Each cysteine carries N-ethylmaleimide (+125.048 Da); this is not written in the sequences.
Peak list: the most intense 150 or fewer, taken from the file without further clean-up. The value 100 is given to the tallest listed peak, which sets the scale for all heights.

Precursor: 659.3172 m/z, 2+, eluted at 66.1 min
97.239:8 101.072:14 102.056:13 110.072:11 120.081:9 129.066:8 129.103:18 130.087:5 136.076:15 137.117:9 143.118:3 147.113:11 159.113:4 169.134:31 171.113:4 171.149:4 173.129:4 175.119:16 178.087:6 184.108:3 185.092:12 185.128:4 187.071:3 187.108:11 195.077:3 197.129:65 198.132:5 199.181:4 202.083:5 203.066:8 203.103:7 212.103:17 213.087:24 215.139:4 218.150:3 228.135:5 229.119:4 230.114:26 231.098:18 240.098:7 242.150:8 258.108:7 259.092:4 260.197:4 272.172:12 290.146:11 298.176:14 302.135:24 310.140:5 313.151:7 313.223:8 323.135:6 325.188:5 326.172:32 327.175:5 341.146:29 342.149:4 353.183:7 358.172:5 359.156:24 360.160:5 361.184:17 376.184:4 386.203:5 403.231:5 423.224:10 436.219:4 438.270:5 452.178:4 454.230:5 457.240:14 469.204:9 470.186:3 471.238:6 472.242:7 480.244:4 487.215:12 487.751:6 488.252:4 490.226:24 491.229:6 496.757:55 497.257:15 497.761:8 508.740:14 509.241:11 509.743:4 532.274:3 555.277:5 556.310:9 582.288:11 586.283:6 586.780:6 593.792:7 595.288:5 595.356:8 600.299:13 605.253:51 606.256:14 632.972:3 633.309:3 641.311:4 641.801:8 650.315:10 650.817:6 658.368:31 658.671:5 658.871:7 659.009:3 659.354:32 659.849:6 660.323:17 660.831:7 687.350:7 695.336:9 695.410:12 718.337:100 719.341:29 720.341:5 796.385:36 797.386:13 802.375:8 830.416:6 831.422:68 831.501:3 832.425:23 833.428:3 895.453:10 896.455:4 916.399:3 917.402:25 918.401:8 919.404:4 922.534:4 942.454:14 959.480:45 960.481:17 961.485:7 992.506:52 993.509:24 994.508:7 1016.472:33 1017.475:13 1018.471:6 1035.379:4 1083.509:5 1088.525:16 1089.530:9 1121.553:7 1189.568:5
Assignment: GATQ[+0.9840]QILDEADR
Confidence: almost certain, 99%
Formula: C53H88N16O23
Monoisotopic mass: 1316.6208 Da
Matched intensity: 40%
Bond coverage: 10 of 11
Species: Drosophila melanogaster
Neutral mass: 1316.620 Da
Fragment assignments: 718.337 -> y6+; 831.422 -> y7+; 605.253 -> y5+; 959.480 -> y8+; 719.341 -> y6+ isotope; 341.146 -> b4-H2O+; 230.114 -> b3+; 359.156 -> b4+; 490.226 -> y4+; 302.135 -> ATQ[+0.9840] internal; 832.425 -> y7+ isotope; 960.481 -> y8+ isotope; 212.103 -> b3-H2O+; 361.184 -> y3+; 1088.525 -> y9+; 175.119 -> y1+; 606.256 -> y5+ isotope; 942.454 -> y8-NH3+; 101.072 -> a2+; 102.056 -> imm E; 600.299 -> b6+; 487.215 -> b5+; 582.288 -> b6-H2O+; 290.146 -> y2+; 650.315 -> prec-H2O++; 469.204 -> b5-H2O+; 1089.530 -> y9+ isotope; 129.066 -> b2+; 961.485 -> y8+ 2nd isotope; 472.242 -> TQ[+0.9840]QI internal; 650.817 -> prec-H2O++ isotope; 471.238 -> y8-H2O++; 586.283 -> y10-H2O++; 586.780 -> y10-H2O++ isotope; 491.229 -> y4+ isotope; 360.160 -> b4+ isotope; 1189.568 -> y10+; 720.341 -> y6+ 2nd isotope; 595.288 -> y10++; 342.149 -> b4-H2O+ isotope; 480.244 -> y8++; 833.428 -> y7+ 2nd isotope; 470.186 -> b5-NH3+

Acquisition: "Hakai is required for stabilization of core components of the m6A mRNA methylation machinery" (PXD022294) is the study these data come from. Taxon: Drosophila melanogaster. Sample details: strain: S2R+; material: cells; silac mix: Hakai knockdown (heavy) vs lacZ control knockdown (light), forward. Digest: trypsin. The fragmentation method was HCD, and the measurements were made on Q Exactive Plus.